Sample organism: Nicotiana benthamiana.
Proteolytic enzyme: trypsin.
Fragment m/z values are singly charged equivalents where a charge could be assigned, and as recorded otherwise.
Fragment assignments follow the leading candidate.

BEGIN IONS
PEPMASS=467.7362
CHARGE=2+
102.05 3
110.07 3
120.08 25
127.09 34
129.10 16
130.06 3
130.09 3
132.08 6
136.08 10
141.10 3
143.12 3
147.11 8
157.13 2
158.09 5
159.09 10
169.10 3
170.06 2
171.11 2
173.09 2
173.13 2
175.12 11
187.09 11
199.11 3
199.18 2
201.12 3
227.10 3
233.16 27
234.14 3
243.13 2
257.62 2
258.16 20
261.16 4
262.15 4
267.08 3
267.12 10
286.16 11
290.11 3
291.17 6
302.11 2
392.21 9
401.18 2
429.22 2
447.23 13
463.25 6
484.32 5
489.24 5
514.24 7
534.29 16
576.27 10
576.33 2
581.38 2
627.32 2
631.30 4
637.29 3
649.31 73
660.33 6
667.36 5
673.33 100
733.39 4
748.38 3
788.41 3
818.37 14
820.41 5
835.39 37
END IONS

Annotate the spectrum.
147.11 y1 +K, 234.14 y2 +S, 291.17 y3 +G, 392.21 y4 +T, 463.25 y5 +A, 534.29 y6 +A, 649.31 y7 +D, 835.39 y8 +W, 286.16 b2 +VW, 401.18 b3 +D, 129.10 y1-H2O, 130.09 y1-NH3, 631.30 y7-H2O, 818.37 y8-NH3, 258.16 a2, 159.09 W immonium

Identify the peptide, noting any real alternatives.
1) VWDAATGSK (firm)